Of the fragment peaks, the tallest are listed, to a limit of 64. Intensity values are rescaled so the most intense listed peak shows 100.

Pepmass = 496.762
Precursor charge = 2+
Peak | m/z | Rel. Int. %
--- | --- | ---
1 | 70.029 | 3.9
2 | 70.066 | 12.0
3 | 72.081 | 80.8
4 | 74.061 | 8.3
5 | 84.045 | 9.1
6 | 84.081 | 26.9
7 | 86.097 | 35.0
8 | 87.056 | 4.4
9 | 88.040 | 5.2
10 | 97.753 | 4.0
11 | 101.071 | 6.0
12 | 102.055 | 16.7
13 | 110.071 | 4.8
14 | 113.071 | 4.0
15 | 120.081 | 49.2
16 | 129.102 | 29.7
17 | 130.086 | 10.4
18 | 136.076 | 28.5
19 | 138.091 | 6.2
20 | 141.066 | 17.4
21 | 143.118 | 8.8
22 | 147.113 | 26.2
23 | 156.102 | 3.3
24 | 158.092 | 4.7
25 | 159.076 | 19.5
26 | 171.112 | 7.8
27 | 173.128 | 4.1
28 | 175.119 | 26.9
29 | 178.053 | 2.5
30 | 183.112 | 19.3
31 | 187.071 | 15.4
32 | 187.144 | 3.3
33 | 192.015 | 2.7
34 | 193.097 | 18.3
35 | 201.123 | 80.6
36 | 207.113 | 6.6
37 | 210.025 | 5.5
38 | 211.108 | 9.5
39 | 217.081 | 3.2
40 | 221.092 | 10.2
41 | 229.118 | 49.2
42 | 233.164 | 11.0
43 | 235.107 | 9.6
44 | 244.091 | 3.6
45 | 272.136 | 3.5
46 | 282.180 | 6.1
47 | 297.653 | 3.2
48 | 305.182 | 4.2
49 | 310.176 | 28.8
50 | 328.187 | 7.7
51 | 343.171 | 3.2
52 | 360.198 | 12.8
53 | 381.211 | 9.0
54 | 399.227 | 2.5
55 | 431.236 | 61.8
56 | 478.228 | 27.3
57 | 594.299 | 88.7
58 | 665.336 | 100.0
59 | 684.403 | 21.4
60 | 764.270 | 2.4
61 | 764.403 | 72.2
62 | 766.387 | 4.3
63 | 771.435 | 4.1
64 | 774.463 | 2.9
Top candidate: EVVAYAANR
P(correct): 99%
Not ruled out: none
Monoisotopic mass: 991.5087 Da
Intensity explained: 62%
Bonds covered: 6 of 8
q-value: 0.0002
Source protein: beta-N-acetylhexosaminidase (SAMN05444388_102368, A0A1M5J3F4)
Location: 240-248
Species: Flavobacterium johnsoniae
Neutral mass: 991.509 Da
Fragment ions:
72.08,immonium V
84.05,immonium E-H2O
87.06,immonium N
102.06,a1
136.08,immonium Y
143.12,internal VA-CO
158.09,y1-NH3
171.11,internal VA
175.12,y1
201.12,a2
207.11,internal AY-CO
211.11,b2-H2O
229.12,b2
235.11,internal AY
272.14,y2-NH3
297.65,y5²⁺
310.18,b3-H2O
328.19,b3
343.17,y3-NH3
360.20,y3
381.21,b4-H2O
399.23,b4
431.24,y4
594.30,y5
665.34,y6
764.40,y7

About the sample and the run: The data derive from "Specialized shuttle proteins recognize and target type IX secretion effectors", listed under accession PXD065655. Source species: Flavobacterium johnsoniae. Digest: trypsin. Instrument | Q Exactive Plus. Fragment peaks have been charge-reduced to 1+ wherever their charge could be determined.